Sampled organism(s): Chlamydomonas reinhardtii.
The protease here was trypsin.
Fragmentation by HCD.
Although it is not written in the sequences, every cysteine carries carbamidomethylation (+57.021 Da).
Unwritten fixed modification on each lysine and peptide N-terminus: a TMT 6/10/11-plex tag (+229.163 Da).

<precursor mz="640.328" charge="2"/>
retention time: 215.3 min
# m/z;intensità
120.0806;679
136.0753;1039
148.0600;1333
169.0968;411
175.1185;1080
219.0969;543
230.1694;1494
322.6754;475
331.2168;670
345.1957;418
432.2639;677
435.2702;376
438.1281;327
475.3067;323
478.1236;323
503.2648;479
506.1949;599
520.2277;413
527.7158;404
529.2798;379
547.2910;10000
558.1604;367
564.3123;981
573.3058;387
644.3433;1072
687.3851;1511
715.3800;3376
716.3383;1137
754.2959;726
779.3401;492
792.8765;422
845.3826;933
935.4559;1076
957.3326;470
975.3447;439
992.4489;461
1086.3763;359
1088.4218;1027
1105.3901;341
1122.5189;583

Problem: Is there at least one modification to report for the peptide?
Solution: No modification to report.

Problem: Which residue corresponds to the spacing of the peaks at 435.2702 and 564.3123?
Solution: The residue matching the gap of 129.0421 is glutamate (E), residue mass 129.0426.

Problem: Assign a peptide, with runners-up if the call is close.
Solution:
#1 DGAAGDEFLR - very strong

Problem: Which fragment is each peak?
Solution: immonium F = 120.0806, y1 = 175.1185, whole tag = 230.1694, b1 = 345.1957, y3 = 435.2702, y4-NH3 = 547.2910, y4 = 564.3123, b6 = 716.3383, b7 = 845.3826, y9 = 935.4559, b8 = 992.4489